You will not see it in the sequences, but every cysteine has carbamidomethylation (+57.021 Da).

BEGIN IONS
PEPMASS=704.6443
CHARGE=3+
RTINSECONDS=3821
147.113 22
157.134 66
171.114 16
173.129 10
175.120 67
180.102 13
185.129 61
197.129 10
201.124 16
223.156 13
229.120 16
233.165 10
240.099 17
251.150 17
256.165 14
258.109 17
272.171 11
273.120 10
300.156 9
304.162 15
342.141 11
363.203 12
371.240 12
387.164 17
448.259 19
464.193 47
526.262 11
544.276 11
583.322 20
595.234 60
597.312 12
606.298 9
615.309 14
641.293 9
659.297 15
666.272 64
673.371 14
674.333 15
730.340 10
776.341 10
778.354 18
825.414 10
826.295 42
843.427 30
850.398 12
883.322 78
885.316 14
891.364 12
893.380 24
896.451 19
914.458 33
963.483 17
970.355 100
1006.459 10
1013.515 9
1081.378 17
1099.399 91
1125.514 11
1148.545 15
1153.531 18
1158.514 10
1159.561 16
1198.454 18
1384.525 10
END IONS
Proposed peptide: ALASGGSALDAVESGCAMCER
Confidence: near certain
Mods: only the fixed ones | Elemental formula: C82H138N26O33S3 | Explained intensity: 65% | Backbone bonds with an ion: 16 of 20 | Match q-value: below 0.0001 | From protein: N(4)-(beta-N-acetylglucosaminyl)-L-asparaginase (AGA, P20933) | Residues: 46-66 | Residues the ladder does not order: A1-L2, S4-S7
Identified fragments: 970.355 y8 | 1099.399 y9 | 883.322 y7 | 175.120 y1 | 157.134 a2 | 666.272 y5 | 185.129 b2 | 595.234 y4 | 464.193 y3 | 826.295 y6 | 914.458 b11 | 843.427 b10 | 896.451 b11-H2O | 1198.454 y10 | 1081.378 y9-H2O | 201.124 int(LD-CO) | 229.120 int(LD) | 171.114 int(AV) | 304.162 y2 | 615.309 b8 | 256.165 b3 | 544.276 b7 | 526.262 b7-H2O | 825.414 b10-H2O | 1384.525 y12 | 273.120 int(ASGG) | 1013.515 b12 | 300.156 int(ALD)

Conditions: Sample from Homo sapiens. The sample: time: 3 h; method: label-free. The proteins underwent trypsin digestion. The technique used to fragment the peptides was HCD.